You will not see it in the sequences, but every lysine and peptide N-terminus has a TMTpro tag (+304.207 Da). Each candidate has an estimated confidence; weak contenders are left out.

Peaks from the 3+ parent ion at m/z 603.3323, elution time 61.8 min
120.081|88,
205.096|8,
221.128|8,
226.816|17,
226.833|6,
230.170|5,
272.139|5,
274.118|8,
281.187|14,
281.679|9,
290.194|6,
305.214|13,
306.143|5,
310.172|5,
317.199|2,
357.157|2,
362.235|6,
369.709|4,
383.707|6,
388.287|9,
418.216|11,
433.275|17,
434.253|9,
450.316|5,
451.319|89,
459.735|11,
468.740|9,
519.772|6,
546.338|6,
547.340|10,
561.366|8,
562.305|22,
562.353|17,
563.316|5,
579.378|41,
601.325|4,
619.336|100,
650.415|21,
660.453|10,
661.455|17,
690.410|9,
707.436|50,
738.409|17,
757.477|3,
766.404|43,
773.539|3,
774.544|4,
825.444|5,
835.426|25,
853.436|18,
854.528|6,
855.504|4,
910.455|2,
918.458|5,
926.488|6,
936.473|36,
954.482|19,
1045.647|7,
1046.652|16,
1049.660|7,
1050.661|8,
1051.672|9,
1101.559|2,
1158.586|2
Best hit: GAEGFSTFGAQK
Chance of being right: 0.99
Could also be: nothing close
Monoisotopic mass: 1806.9761 Da
Precursor error: -0.6 ppm
Share of listed intensity explained: 70%
Protein: Cys/Met metabolism lyase (PLP-dependent) (Bd1386, Q6MN74)
Measured neutral mass: 1806.975 Da
Order not fixed by the main ion series: E3-G4
Explained peaks:
m/z 619.336: b4
m/z 451.319: y1
m/z 120.081: immonium F
m/z 707.436: y4
m/z 766.404: b5
m/z 579.378: y2
m/z 936.473: b7-H2O
m/z 835.426: b6-H2O
m/z 650.415: y3
m/z 954.482: b7
m/z 853.436: b6
m/z 433.275: b2
m/z 738.409: a5
m/z 562.353: y2-NH3
m/z 305.214: cleaved tag
m/z 690.410: y4-NH3
m/z 281.679: y2-NH3²⁺
m/z 205.096: internal GF
m/z 561.366: y2-H2O
m/z 290.194: y2²⁺
m/z 362.235: b1
m/z 926.488: a7
m/z 825.444: a6
m/z 306.143: internal TFG
m/z 601.325: b4-H2O
m/z 317.199: y3-NH3²⁺
m/z 1101.559: b8

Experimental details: The sample was prepared from Bdellovibrio bacteriovorus HD100. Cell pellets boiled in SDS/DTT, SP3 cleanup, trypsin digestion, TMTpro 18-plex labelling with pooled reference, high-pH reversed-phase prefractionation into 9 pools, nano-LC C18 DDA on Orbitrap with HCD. Proteins were subjected to digestion with trypsin. Spectrometer: Orbitrap Fusion Lumos.